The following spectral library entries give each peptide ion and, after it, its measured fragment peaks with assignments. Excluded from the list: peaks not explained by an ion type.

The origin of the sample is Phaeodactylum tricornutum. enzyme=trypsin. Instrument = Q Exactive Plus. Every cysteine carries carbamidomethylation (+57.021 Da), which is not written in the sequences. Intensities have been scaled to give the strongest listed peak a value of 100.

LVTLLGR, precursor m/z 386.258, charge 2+
[
- mz=658.421 int=5.7 [y6]
- mz=640.412 int=2.5 [y6-18]
- mz=559.353 int=59.4 [y5]
- mz=542.331 int=1.3 [y5-17]
- mz=541.344 int=1.6 [y5-18]
- mz=458.306 int=8.8 [y4]
- mz=345.223 int=14.0 [y3]
- mz=328.195 int=6.7 [y3-17]
- mz=320.709 int=2.4 [y6-18^2]
- mz=314.206 int=2.3 [b3]
- mz=296.196 int=3.1 [b3-18]
- mz=232.139 int=5.6 [y2]
- mz=215.138 int=10.2 [int(TL)]
- mz=215.113 int=4.3 [y2-17]
- mz=213.159 int=15.4 [b2]
- mz=201.122 int=2.2 [int(VT)]
- mz=197.128 int=1.4 [int(TL-18)]
- mz=187.143 int=9.7 [int(TL-28)]
- mz=185.164 int=65.5 [a2]
- mz=175.118 int=12.8 [y1]
- mz=173.128 int=2.6 [int(VT-28)]
- mz=171.112 int=1.7 [int(LG)]
- mz=158.092 int=4.5 [y1-17]
- mz=143.117 int=2.2 [int(LG-28)]
- mz=112.087 int=2.3 [Imm-R-17]
- mz=86.097 int=100.0 [Imm-L/I]
- mz=74.060 int=3.1 [Imm-T]
- mz=72.081 int=41.1 [Imm-V]
]
Confidence: 0.98

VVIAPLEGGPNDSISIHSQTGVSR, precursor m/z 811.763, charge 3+
[
- mz=1711.829 int=10.1 [y17]
- mz=1654.816 int=5.0 [y16]
- mz=1597.786 int=10.1 [y15]
- mz=1386.690 int=7.3 [y13]
- mz=1271.669 int=25.9 [y12]
- mz=1184.636 int=12.7 [y11]
- mz=1071.551 int=46.6 [y10]
- mz=1061.525 int=8.9 [y21^2]
- mz=1026.010 int=52.7 [y20^2]
- mz=1017.501 int=12.9 [y20-17^2]
- mz=1017.007 int=8.3 [y20-18^2]
- mz=984.522 int=14.9 [y9]
- mz=977.482 int=11.5 [y19^2]
- mz=967.491 int=4.6 [y9-17]
- mz=920.941 int=22.4 [y18^2]
- mz=911.936 int=15.8 [y18-18^2]
- mz=871.435 int=65.6 [y8]
- mz=856.418 int=33.9 [y17^2]
- mz=847.910 int=6.9 [y17-17^2]
- mz=847.413 int=5.3 [y17-18^2]
- mz=827.908 int=13.5 [y16^2]
- mz=799.396 int=17.5 [y15^2]
- mz=734.377 int=45.8 [y7]
- mz=647.345 int=11.0 [y6]
- mz=636.336 int=7.0 [y12^2]
- mz=519.287 int=12.2 [y5]
- mz=436.220 int=8.9 [y8^2]
- mz=418.239 int=10.9 [y4]
- mz=411.222 int=4.3 [int(APLE)]
- mz=397.206 int=5.7 [int(PLEG)]
- mz=383.265 int=12.5 [b4]
- mz=355.269 int=5.8 [a4]
- mz=340.185 int=19.3 [int(PLE)]
- mz=327.129 int=7.3 [int(PND)]
- mz=312.226 int=54.3 [b3]
- mz=284.196 int=12.4 [int(VIA)]
- mz=282.179 int=5.8 [int(IAP)]
- mz=262.149 int=11.2 [y2]
- mz=213.159 int=6.1 [int(VI)]
- mz=212.102 int=5.1 [int(PN)]
- mz=211.143 int=24.7 [int(PL)]
- mz=199.143 int=100.0 [b2]
- mz=185.128 int=6.0 [int(IA)]
- mz=183.149 int=38.0 [int(PL-28)]
- mz=175.118 int=10.8 [y1]
- mz=171.148 int=49.2 [a2]
- mz=169.096 int=6.6 [int(AP)]
]
Confidence: 0.99

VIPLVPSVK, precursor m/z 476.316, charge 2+
[
- mz=739.467 int=50.4 [y7]
- mz=642.415 int=30.2 [y6]
- mz=529.333 int=48.9 [y5]
- mz=511.324 int=7.3 [y5-18]
- mz=494.296 int=5.9 [int(PLVPS)]
- mz=430.265 int=100.0 [y4]
- mz=412.255 int=7.2 [y4-18]
- mz=370.238 int=97.2 [y7^2]
- mz=310.212 int=17.8 [b3]
- mz=284.159 int=6.5 [int(VPS)]
- mz=266.149 int=11.1 [int(VPS-18)]
- mz=246.179 int=6.9 [y2]
- mz=213.159 int=17.0 [b2]
- mz=211.143 int=57.7 [int(IP)]
- mz=197.128 int=6.8 [int(VP)]
- mz=185.164 int=82.2 [a2]
- mz=185.091 int=6.3 [int(PS)]
- mz=183.148 int=44.1 [int(IP-28)]
- mz=167.081 int=4.9 [int(PS-18)]
- mz=147.112 int=27.4 [y1]
- mz=130.086 int=15.1 [y1-17]
- mz=129.102 int=35.6 [y1-18]
]
Confidence: 0.99

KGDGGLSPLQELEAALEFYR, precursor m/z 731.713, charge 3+
[
- mz=1240.616 int=23.2 [y10]
- mz=1111.583 int=26.0 [y9]
- mz=1082.547 int=69.7 [b11]
- mz=1065.528 int=12.5 [b11-17]
- mz=998.489 int=100.0 [y8]
- mz=980.494 int=7.8 [y8-18]
- mz=953.508 int=32.7 [b10]
- mz=918.478 int=7.7 [y16^2]
- mz=869.446 int=99.5 [y7]
- mz=825.440 int=61.6 [b9]
- mz=798.411 int=82.0 [y6]
- mz=727.372 int=69.4 [y5]
- mz=710.373 int=8.6 [int(PLQELE)]
- mz=662.843 int=7.2 [b13^2]
- mz=615.306 int=85.8 [b7]
- mz=614.288 int=63.7 [y4]
- mz=597.294 int=38.3 [b7-18]
- mz=541.779 int=53.5 [b11^2]
- mz=528.276 int=13.3 [b6]
- mz=510.260 int=6.4 [b6-18]
- mz=485.251 int=45.8 [y3]
- mz=477.252 int=9.9 [b10^2]
- mz=426.231 int=6.8 [y7-18^2]
- mz=356.683 int=24.9 [b8^2]
- mz=347.678 int=6.2 [b8-18^2]
- mz=339.201 int=25.9 [int(PLQ)]
- mz=338.182 int=20.4 [y2]
- mz=314.169 int=11.6 [int(LEA)]
- mz=258.108 int=25.7 [int(QE)]
- mz=243.133 int=35.0 [y3^2]
- mz=242.148 int=6.6 [int(LQ)]
- mz=211.143 int=10.0 [int(PL)]
- mz=201.122 int=21.5 [int(LS)]
- mz=201.087 int=6.6 [int(EA)]
- mz=185.128 int=11.7 [int(AL)]
- mz=183.148 int=23.6 [int(PL-28)]
- mz=175.118 int=62.4 [y1]
- mz=173.128 int=9.0 [int(LS-28)]
- mz=157.133 int=8.5 [int(AL-28)]
]
Confidence: 0.99

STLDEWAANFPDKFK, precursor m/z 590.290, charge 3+
[
- mz=1037.538 int=42.7 [y9]
- mz=895.463 int=40.1 [y7]
- mz=878.439 int=9.9 [y7-17]
- mz=781.427 int=24.4 [y6]
- mz=634.354 int=65.6 [y5]
- mz=616.346 int=8.5 [y5-18]
- mz=502.196 int=8.6 [int(DEWA)]
- mz=488.248 int=25.6 [int(FPDK)]
- mz=431.155 int=13.3 [int(DEW)]
- mz=422.277 int=13.3 [y3]
- mz=358.160 int=12.3 [int(LDE)]
- mz=341.181 int=30.2 [int(PDK)]
- mz=294.181 int=25.0 [y2]
- mz=189.086 int=39.7 [b2]
- mz=171.076 int=12.7 [b2-18]
- mz=161.091 int=50.9 [a2]
- mz=159.091 int=100.0 [Imm-W]
- mz=147.112 int=41.0 [y1]
- mz=130.085 int=29.6 [y1-17]
- mz=129.102 int=68.9 [y1-18]
]
Confidence: 0.99